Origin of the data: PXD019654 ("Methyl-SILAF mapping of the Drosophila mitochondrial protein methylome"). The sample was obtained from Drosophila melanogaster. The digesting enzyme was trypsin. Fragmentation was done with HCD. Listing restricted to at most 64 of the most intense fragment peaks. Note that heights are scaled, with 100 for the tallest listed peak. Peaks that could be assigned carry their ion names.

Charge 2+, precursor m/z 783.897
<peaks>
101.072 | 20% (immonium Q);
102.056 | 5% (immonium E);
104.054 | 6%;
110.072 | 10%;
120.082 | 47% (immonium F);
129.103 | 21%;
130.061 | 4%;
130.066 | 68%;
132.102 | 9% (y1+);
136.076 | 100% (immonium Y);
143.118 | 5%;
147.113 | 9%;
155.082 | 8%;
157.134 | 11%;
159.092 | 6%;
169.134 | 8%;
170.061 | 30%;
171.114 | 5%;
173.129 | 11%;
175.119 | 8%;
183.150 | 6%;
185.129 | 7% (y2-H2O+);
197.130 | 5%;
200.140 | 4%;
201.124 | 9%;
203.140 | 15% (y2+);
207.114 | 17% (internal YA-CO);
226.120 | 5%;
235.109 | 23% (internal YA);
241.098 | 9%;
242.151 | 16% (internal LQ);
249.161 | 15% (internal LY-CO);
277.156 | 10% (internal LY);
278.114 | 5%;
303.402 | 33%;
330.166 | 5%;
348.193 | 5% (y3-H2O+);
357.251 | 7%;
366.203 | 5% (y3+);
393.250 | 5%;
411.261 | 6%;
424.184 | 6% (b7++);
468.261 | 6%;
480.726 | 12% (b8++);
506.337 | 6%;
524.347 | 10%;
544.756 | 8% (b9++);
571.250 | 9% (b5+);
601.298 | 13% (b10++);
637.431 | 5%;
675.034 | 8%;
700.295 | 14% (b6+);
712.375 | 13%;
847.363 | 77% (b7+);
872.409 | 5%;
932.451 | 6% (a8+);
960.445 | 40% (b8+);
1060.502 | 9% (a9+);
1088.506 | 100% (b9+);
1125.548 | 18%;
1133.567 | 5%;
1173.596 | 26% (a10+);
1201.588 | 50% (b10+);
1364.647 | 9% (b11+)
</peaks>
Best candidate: RPSDDEFLQLYAL (prob. 99%)
PTMs: none
Calculated monoisotopic mass: 1565.7726 Da
From protein: Acyl-CoA-binding protein homolog (Acbp2, P42281)
Neutral mass: 1565.779 Da
Specificity: one end was not made by the enzyme
Residues the ladder does not order: R1-D5